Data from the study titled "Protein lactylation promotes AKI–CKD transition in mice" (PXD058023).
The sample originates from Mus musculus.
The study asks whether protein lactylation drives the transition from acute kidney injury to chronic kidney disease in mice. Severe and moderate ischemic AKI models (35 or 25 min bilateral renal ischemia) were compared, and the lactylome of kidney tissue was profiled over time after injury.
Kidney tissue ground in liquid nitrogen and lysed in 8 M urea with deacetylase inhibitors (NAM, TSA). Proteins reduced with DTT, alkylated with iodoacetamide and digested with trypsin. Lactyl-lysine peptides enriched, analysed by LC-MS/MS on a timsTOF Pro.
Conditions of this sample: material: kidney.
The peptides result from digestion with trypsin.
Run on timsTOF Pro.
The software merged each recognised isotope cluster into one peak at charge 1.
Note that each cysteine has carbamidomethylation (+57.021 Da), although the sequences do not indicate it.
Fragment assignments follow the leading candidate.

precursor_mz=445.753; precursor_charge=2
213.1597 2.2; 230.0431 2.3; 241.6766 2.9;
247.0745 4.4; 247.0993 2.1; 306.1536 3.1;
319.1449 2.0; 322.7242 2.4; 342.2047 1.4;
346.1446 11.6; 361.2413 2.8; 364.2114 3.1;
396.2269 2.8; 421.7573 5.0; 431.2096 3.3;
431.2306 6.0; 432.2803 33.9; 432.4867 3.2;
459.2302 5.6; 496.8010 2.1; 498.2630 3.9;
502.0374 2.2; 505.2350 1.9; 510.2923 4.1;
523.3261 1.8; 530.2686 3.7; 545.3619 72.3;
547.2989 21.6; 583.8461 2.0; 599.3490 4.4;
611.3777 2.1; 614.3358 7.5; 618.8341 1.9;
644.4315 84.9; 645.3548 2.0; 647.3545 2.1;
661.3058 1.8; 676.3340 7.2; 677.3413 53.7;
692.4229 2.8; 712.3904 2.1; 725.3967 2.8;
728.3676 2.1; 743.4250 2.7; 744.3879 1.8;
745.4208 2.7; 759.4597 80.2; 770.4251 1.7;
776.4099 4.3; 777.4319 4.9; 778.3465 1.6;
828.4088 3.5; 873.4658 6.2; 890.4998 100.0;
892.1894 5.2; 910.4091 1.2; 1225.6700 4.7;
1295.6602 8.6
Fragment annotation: 890.50 -> p; 644.43 -> y5; 759.46 -> y6; 545.36 -> y4; 432.28 -> y3; 346.14 -> b3; 431.23 -> a4; 459.23 -> b4; 247.07 -> b2; 530.27 -> b5; 361.24 -> y2; 322.72 -> y5(2+); 213.16 -> internal VL; 744.39 -> b6
ID: MDVLAK[hydroxyisobutyryl]K, probability 70% or MDVLAKK[hydroxyisobutyryl], probability 20%
The fragments leave the site open.
From protein: Proline dehydrogenase 1, mitochondrial (Prodh, Q9WU79)
Protein positions: 362-368
Precursor neutral mass: 889.491 Da